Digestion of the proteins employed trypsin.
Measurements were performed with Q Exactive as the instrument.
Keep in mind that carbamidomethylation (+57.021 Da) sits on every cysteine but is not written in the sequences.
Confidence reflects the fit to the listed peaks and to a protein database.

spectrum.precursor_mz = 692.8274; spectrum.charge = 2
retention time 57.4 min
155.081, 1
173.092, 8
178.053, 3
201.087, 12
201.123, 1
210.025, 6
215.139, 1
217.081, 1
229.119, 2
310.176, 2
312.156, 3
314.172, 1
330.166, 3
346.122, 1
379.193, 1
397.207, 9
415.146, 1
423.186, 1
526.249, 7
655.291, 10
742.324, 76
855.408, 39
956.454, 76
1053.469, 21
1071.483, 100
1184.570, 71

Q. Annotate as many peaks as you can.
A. 310.176 = y2 | 397.207 = y3 | 526.249 = y4 | 655.291 = y5 | 742.324 = y6 | 855.408 = y7 | 956.454 = y8 | 1071.483 = y9 | 1184.570 = y10 | 201.087 = b2 | 314.172 = b3 | 379.193 = y3-H2O | 1053.469 = y9-H2O | 173.092 = a2 | 201.123 = internal-LS | 215.139 = internal-TL | 217.081 = internal-DT | 229.119 = internal-LD | 312.156 = internal-LDT-H2O | 330.166 = internal-LDT | 346.122 = internal-SEE

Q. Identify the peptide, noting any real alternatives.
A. AELDTLSEESYK (confidence 99%)

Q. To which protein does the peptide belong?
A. 14-3-3 protein epsilon (YWHAE, P62258), residues 204 to 215; number of other genes with the same peptide: 1.

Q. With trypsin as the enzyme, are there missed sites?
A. There are none.